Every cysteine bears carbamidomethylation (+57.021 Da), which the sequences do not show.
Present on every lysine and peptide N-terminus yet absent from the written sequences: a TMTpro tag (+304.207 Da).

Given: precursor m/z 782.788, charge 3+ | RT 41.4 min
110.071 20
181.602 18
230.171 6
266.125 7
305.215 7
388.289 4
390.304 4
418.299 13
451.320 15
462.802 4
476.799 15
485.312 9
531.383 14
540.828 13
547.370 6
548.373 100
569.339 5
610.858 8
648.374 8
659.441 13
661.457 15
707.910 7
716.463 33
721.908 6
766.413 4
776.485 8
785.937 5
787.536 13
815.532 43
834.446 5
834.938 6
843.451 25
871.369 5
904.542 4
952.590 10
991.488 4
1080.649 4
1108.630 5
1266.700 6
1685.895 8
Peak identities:
451.320 → y1
548.373 → y2
661.457 → y3
776.485 → y4
904.542 → y5
1108.630 → y7
1266.700 → y9
766.413 → y11^2
418.299 → b1
531.383 → b2
659.441 → b3
716.463 → b4
815.532 → b5
952.590 → b6
476.799 → b6^2
1080.649 → b7
540.828 → b7^2
569.339 → b8^2
648.374 → b10^2
721.908 → b11^2
785.937 → b12^2
1685.895 → b13
843.451 → b13^2
610.858 → b9-H2O^2
834.446 → b13-H2O^2
834.938 → b13-NH3^2
390.304 → a1
787.536 → a5
266.125 → HQ internal
110.071 → imm H
305.215 → whole tag
Possible peptides:
#1 LLQGVHQGTGFQDIPK	0.99
Bond coverage: 15 of 15 | Source protein: Translin (Tsn, Q62348) | Position in protein: 41-56 | Termini: one end was not made by the enzyme | Order taken from the database: none

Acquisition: The sample material stems from Mus musculus. Reduction, alkylation, SP3 cleanup, trypsin/Lys-C digestion, TMTpro-16plex labelling, pooling, basic pH reverse-phase fractionation (24 fractions, 12 analysed), stage-tip desalting, LC-MS/MS on Orbitrap Eclipse. Cleaved with trypsin. Instrument = Orbitrap Eclipse; fragmentation = HCD.